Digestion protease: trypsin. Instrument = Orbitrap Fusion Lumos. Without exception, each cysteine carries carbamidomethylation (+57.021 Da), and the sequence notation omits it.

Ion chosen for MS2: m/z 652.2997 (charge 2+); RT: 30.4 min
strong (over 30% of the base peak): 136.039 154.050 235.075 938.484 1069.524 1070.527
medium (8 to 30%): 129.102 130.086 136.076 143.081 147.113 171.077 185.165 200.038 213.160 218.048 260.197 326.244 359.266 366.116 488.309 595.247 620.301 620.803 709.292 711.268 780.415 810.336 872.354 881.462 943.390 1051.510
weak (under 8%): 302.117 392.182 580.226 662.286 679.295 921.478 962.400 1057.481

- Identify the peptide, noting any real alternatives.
  SM(+15.99)MGTEYEVIK, 99%

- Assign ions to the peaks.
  {"y1-18": 129.10, "y1-17": 130.09, "imm. Y": 136.08, "y1": 147.11, "b2-64": 171.08, "int VI-28": 185.17, "int VI": 213.16, "b2": 235.08, "y2": 260.20, "b3-64": 302.12, "y3": 359.27, "b3": 366.12, "int YEV": 392.18, "y4": 488.31, "precursor-64^2": 620.30, "y6": 780.42, "y7": 881.46, "y8": 938.48, "y9-18": 1051.51, "y9": 1069.52, "y9+i": 1070.53}